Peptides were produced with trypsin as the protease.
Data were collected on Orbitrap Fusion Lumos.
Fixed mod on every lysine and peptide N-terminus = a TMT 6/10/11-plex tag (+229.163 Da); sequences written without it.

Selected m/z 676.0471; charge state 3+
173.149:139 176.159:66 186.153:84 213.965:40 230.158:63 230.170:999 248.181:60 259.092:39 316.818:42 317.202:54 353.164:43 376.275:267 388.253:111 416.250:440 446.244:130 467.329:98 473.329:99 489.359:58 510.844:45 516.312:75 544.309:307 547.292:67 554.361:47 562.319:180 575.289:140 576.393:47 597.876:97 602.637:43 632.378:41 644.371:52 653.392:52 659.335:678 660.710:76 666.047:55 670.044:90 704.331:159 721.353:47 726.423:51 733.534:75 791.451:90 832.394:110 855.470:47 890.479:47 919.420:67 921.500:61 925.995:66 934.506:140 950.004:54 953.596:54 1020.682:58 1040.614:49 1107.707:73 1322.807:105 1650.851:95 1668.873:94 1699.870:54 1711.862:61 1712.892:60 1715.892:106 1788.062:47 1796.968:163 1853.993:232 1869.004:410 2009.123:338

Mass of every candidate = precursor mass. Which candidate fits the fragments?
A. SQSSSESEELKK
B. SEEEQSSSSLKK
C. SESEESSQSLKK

B = SEEEQSSSSLKK.

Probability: 99%
Explained peaks: 230.170: whole tag, 376.275: y1, 704.331: b4, 575.289: b3, 446.244: b2, 832.394: b5, 1322.807: y8, 467.329: y4²⁺, 597.876: y7²⁺, 1650.851: b11, 670.044: precursor-H2O³⁺, 733.534: y2, 1107.707: y6, 547.292: a3, 919.420: b6, 1020.682: y5, 317.202: b1, 653.392: y8-NH3²⁺, 726.423: y9²⁺, 855.470: y11²⁺, 554.361: y6²⁺, 510.844: y5²⁺